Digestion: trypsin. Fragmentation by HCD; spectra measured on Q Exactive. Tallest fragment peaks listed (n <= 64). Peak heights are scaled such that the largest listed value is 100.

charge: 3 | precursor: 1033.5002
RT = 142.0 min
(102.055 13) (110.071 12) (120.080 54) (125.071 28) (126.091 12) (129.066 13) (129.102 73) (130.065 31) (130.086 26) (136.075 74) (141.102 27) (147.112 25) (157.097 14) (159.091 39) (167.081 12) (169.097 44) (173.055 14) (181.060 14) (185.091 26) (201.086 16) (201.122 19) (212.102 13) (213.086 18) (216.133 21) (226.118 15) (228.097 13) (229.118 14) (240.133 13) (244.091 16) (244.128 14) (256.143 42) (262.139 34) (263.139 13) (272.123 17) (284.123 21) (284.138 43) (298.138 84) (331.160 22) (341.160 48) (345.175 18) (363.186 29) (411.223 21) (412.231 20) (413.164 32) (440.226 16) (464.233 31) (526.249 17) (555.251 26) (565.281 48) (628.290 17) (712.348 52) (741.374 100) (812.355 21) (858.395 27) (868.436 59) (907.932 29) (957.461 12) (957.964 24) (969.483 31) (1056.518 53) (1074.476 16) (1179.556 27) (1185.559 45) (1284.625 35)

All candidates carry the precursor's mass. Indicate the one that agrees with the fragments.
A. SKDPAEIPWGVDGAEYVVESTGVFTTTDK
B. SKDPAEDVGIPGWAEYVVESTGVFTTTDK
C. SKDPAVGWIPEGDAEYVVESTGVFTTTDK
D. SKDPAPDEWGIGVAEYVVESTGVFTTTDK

Answer: A
The b and y ions that match come to 19 for A, 17 for B, 16 for C and 16 for D.

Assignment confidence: 99%
Labelled peaks:
imm. E: 102.055
imm. F: 120.080
int GA: 129.066
y1-18: 129.102
y1-17: 130.086
imm. Y: 136.075
int PA-28: 141.102
y1: 147.112
int GV: 157.097
imm. W: 159.091
int PA: 169.097
int DG: 173.055
int DP-28: 185.091
int AE: 201.086
int VE-28: 201.122
int DP: 213.086
b2: 216.133
int VE: 229.118
int DGA: 244.091
y2-18: 244.128
int PW-28: 256.143
y2: 262.139
int YV: 263.139
int GVD: 272.123
int DPA: 284.123
int PW: 284.138
int PAE: 298.138
b3: 331.160
int PWG: 341.160
y3-18: 345.175
y3: 363.186
int PAEI: 411.223
int DPAE: 413.164
int PWGV: 440.226
y4: 464.233
int PWGVD: 555.251
y5: 565.281
b6: 628.290
y6: 712.348
b7: 741.374
b16^2: 858.395
y8: 868.436
b17^2: 907.932
b18^2: 957.461
b18^2 M+1: 957.964
y9: 969.483
y10: 1056.518
y22^2: 1179.556
y11: 1185.559
y12: 1284.625